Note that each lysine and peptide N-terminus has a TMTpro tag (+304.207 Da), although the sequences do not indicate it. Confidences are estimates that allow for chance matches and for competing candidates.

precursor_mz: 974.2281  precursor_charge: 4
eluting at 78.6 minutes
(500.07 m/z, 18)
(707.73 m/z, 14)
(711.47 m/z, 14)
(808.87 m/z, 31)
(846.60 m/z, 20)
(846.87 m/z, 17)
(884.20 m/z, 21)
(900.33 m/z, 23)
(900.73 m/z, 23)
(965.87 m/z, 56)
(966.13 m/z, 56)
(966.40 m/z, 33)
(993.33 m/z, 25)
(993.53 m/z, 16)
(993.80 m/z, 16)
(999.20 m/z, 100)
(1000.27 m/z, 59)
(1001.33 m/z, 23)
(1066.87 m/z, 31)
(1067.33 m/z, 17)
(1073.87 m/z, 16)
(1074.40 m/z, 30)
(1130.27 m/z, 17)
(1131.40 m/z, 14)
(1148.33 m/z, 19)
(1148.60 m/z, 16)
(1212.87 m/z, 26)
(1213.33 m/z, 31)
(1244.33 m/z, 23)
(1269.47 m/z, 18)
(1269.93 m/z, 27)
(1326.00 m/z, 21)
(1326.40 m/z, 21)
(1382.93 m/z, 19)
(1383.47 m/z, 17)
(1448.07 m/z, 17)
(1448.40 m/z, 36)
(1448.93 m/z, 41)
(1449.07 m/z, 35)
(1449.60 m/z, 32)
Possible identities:
  ADN[+0.9840]NFN[+0.9840]KEQQNAFYEILNMPNLNEEQR, probability 15%
  ADNN[+0.9840]FN[+0.9840]KEQQNAFYEILNMPNLNEEQR, probability 15%
  ADN[+0.9840]N[+0.9840]FNKEQQNAFYEILNMPNLNEEQR, probability 15%
  ADNNFN[+0.9840]KEQQ[+0.9840]NAFYEILNMPNLNEEQR, probability 5%
The peaks do not settle the modification site.
Precursor neutral mass: 3892.883 Da
Ions assigned (top candidate): y8 999.20, y8+i 1000.27, b19^2 1448.40, b13^2 1066.87, b15^2 1212.87, b12^2 993.33, b10^2 900.73, y10 1244.33, b17^2 1326.00, b18^2 1382.93, b14^2 1148.33, b16^2 1269.47, b7^2 707.73

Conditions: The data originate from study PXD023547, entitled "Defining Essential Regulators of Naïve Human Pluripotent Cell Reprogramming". Derived from Homo sapiens. Sample conditions: material: pluripotent stem cell chromatin; extract: anti-PCGF3+5 chromatin immunoprecipitation (RIME). Digestion: trypsin. Acquisition: CID on Orbitrap Fusion Lumos. The fragment scans are low resolution (about ±0.5 m/z).